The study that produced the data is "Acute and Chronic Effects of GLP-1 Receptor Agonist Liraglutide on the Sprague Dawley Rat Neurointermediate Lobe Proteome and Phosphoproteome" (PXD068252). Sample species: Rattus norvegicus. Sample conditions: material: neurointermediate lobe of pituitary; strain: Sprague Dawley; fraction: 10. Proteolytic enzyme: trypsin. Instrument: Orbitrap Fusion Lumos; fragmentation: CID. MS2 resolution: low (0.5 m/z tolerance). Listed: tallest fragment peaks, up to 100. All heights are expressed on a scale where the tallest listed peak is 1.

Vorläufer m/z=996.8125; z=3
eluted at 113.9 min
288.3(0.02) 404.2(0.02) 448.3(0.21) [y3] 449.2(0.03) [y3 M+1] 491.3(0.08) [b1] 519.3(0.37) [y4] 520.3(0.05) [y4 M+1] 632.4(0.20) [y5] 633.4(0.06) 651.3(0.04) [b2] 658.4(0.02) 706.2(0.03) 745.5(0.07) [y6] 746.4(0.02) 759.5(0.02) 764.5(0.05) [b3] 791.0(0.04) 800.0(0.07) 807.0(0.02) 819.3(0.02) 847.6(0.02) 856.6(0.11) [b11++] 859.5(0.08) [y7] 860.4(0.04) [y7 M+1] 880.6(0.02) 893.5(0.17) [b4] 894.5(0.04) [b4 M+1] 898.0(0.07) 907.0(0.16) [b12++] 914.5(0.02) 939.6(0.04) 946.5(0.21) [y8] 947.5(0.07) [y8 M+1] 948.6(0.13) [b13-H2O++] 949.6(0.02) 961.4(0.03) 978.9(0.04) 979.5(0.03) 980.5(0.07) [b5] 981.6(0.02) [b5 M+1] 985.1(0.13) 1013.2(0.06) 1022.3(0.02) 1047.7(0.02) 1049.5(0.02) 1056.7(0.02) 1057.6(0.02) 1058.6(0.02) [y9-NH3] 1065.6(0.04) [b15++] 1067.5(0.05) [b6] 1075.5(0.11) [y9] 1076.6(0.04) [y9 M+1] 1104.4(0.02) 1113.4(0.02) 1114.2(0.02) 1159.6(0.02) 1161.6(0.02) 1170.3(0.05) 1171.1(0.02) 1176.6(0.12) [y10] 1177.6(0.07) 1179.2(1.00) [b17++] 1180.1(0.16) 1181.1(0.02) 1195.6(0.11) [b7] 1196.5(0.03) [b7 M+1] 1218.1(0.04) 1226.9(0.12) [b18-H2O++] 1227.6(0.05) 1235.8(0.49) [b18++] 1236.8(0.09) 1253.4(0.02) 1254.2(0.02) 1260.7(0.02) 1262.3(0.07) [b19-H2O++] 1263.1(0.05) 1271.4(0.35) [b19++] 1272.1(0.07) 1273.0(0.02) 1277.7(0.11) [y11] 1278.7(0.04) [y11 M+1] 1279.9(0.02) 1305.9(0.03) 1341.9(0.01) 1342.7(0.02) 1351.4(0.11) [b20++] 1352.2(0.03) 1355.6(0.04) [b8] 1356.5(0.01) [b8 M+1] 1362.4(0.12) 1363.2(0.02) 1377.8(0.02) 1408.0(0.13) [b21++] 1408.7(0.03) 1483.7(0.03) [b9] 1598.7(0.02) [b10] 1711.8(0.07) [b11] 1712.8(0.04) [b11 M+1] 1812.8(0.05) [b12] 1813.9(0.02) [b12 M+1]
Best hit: [+304.2071]-WC[+57.0215]LESSQC[+57.0215]QDLTTESNLLAC[+57.0215]IR
P(correct): 0.99
Modified residues: a TMTpro tag on the N-terminus, carbamidomethylation on C2, carbamidomethylation on C8 and carbamidomethylation on C20
Monoisotopic mass: 2987.4112 Da
Mass error: +1.5 ppm
Share of listed intensity explained: 74%
Backbone bonds with an ion: 21 of 21
Species: Rattus norvegicus
Measured neutral mass: 2987.416 Da
Order taken from the database: none